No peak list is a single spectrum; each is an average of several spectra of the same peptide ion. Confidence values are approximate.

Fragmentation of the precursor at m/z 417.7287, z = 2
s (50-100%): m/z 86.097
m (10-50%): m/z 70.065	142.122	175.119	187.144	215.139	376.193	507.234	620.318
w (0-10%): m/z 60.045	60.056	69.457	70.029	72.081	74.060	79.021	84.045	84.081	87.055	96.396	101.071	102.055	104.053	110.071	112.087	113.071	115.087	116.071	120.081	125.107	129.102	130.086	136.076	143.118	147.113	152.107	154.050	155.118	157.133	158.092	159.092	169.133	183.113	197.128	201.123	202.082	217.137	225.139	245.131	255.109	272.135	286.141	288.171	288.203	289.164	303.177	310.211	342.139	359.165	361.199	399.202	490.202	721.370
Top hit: LTLMSNR
Est. probability: 0.99
Mods: none
Explained intensity: 63%
Bond coverage: 6 of 6
Organism: Escherichia coli
Order not shown by the fragments: none
Peak identities: [(86.097, "imm. L/I"), (187.144, "a2"), (175.119, "y1"), (507.234, "y4"), (620.318, "y5"), (215.139, "b2"), (376.193, "y3"), (197.128, "b2-H2O"), (104.053, "imm. M"), (158.092, "y1-NH3"), (217.137, "internal LM-CO"), (272.135, "y2-NH3"), (74.060, "imm. T"), (112.087, "imm. R-NH3"), (359.165, "y3-NH3"), (310.211, "b3-H2O"), (721.370, "y6"), (60.045, "imm. S"), (202.082, "internal SN"), (289.164, "y2"), (245.131, "internal LM"), (87.055, "imm. N")]

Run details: The sample under study is from Escherichia coli. Fragmentation method: HCD.